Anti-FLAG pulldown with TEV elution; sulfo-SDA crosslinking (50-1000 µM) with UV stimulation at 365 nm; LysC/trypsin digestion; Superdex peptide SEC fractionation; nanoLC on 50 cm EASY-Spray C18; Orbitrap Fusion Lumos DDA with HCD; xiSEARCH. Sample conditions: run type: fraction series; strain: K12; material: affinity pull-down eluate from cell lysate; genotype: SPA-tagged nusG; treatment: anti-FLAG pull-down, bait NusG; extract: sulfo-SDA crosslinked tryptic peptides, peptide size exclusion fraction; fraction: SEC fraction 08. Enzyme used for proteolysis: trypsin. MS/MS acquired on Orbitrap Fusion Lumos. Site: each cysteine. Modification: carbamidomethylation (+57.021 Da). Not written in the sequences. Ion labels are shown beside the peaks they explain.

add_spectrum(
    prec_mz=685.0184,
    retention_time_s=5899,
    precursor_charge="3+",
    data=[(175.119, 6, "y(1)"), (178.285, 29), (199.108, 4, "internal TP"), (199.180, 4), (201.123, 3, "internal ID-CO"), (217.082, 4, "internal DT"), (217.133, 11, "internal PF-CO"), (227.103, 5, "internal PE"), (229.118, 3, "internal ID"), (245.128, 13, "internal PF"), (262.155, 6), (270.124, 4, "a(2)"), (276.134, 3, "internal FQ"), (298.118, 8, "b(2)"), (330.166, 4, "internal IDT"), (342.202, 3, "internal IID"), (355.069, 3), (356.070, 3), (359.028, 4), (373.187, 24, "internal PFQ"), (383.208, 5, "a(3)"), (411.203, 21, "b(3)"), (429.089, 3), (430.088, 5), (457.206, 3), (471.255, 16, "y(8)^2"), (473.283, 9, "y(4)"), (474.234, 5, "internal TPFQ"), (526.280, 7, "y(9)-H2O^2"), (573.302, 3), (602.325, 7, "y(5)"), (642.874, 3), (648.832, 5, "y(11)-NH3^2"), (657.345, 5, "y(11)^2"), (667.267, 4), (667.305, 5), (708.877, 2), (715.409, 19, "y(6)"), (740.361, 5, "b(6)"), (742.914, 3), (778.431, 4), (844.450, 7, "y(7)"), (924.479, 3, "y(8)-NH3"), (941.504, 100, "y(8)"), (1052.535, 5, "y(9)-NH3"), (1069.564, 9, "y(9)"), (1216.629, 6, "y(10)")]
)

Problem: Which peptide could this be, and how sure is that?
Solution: [Gln->pyro-Glu]-QWIIDTPFQPELENAIR, almost certain

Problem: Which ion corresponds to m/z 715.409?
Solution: mz=715.409; ion=y(6); description=the last 6 residues (LENAIR), charge 1+

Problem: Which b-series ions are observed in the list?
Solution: b2, b3 and b6.